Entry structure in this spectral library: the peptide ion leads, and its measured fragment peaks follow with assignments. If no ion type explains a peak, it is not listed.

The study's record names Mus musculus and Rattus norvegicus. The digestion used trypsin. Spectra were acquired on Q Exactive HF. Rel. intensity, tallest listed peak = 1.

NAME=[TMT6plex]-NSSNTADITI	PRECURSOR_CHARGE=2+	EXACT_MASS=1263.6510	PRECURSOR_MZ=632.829
#         mz        Abundance label
1         919.43    1.00      b7
2         230.17    0.55      whole tag
3         233.15    0.30      y2
4         344.21    0.18      b1
5         431.24    0.16      b2
6         518.27    0.15      b3
7         733.37    0.14      b5
8         1032.51   0.14      b8
9         804.40    0.12      b6
10        215.14    0.11      y2-H2O
11        403.25    0.10      a2
12        132.10    0.10      y1
13        715.35    0.08      b5-H2O
14        330.16    0.07      int DIT
15        500.26    0.07      b3-H2O
16        705.37    0.04      a5
17        316.22    0.03      a1
//
Probability correct: 99%

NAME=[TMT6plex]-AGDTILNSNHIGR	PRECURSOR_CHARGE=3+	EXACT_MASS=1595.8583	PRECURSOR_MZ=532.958
#         mz        Abundance label
1         473.25    1.00      b3
2         574.30    0.67      b4
3         687.38    0.51      b5
4         110.07    0.38      immonium H
5         797.40    0.37      y7
6         683.35    0.24      y6
7         230.17    0.23      whole tag
8         910.48    0.19      y8
9         659.39    0.18      a5
10        556.29    0.15      b4-H2O
11        345.22    0.14      y3
12        232.14    0.13      y2
13        546.31    0.13      a4
14        780.37    0.12      y7-NH3
15        482.28    0.11      y4
16        175.12    0.11      y1
17        223.15    0.09      int HI-CO
18        800.47    0.09      b6
19        358.23    0.09      b2
20        158.09    0.08      y1-NH3
21        596.32    0.07      y5
22        301.20    0.07      b1
23        893.46    0.07      y8-NH3
24        527.28    0.06      parent-NH3³⁺
25        321.13    0.06      int SNH-H2O
26        215.11    0.06      y2-NH3
27        273.21    0.06      a1
28        251.15    0.06      int HI
29        252.11    0.05      int NH
30        202.08    0.05      int NS
31        241.64    0.03      y4²⁺
32        669.37    0.03      b5-H2O
33        339.14    0.03      int SNH
//
Probability correct: 99%

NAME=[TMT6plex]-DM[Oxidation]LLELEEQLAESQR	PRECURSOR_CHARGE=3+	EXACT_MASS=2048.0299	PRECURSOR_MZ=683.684
#         mz        Abundance label
1         847.44    1.00      b5
2         590.29    0.85      y5
3         605.31    0.61      b3
4         703.37    0.49      y6
5         492.23    0.47      b2
6         345.19    0.46      b1
7         230.17    0.42      whole tag
8         390.21    0.37      y3
9         718.40    0.36      b4
10        541.31    0.34      b3-CH4SO
11        175.12    0.34      y1
12        519.25    0.32      y4
13        783.44    0.28      b5-CH4SO
14        831.43    0.26      y7
15        428.23    0.25      b2-CH4SO
16        243.13    0.25      int LE
17        241.08    0.23      int EE-H2O
18        215.14    0.22      int LE-CO
19        577.32    0.20      a3
20        960.53    0.20      b6
21        654.40    0.17      b4-CH4SO
22        240.10    0.15      int EQ-H2O
23        373.18    0.15      y3-NH3
24        258.11    0.13      int EQ
25        259.09    0.12      int EE
26        158.09    0.12      y1-NH3
27        1218.59   0.10      b8
28        960.46    0.10      y8
//
Probability correct: 99%

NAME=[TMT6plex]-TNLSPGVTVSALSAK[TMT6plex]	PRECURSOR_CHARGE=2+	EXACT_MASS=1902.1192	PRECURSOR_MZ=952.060
#         mz        Abundance label
1         230.17    1.00      whole tag
2         645.37    0.63      b4
3         445.26    0.46      b2
4         1258.76   0.46      y11
5         558.34    0.44      b3
6         530.35    0.43      a3
7         331.22    0.17      b1
8         943.06    0.15      parent-H2O²⁺
9         417.26    0.13      a2
10        155.08    0.13      int PG
11        805.50    0.13      y6
12        376.27    0.13      y1
13        534.34    0.12      y3
14        303.22    0.11      a1
//
Probability correct: 99%

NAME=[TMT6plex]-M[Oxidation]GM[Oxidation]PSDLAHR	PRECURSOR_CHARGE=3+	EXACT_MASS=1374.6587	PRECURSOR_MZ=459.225
#         mz        Abundance label
1         434.22    1.00      b2
2         110.07    0.54      immonium H
3         611.32    0.51      y5
4         175.12    0.48      y1
5         370.23    0.48      b2-CH4SO
6         581.26    0.42      b3
7         795.41    0.39      y7
8         517.26    0.34      b3-CH4SO
9         383.21    0.33      y3
10        230.17    0.32      whole tag
11        496.30    0.29      y4
12        377.20    0.23      b1
13        698.35    0.20      y6
14        209.10    0.18      int AH
15        312.18    0.17      y2
16        300.12    0.16      int PSD
17        157.10    0.15      int PS-CO
18        158.09    0.13      y1-NH3
19        295.15    0.12      y2-NH3
20        398.21    0.11      y7²⁺
21        185.09    0.10      int PS
22        366.19    0.08      y3-NH3
23        816.37    0.08      b6-CH4SO
24        282.11    0.05      int PSD-H2O
//
Probability correct: 99%

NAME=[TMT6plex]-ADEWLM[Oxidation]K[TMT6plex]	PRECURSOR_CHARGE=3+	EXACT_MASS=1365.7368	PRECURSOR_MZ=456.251
#         mz        Abundance label
1         545.27    1.00      b3
2         459.31    0.99      y2-CH4SO
3         416.23    0.95      b2
4         159.09    0.87      immonium W
5         731.35    0.61      b4
6         523.31    0.55      y2
7         230.17    0.55      whole tag
8         376.27    0.55      y1
9         517.28    0.32      a3
10        703.36    0.25      a4
11        572.39    0.18      y3-CH4SO
12        301.21    0.17      b1
13        273.21    0.14      a1
14        230.16    0.13      y2-CH4SO²⁺
15        636.39    0.09      y3
16        262.16    0.06      y2²⁺
17        844.44    0.06      b5
18        318.70    0.06      y3²⁺
19        286.70    0.04      y3-CH4SO²⁺
//
Probability correct: 99%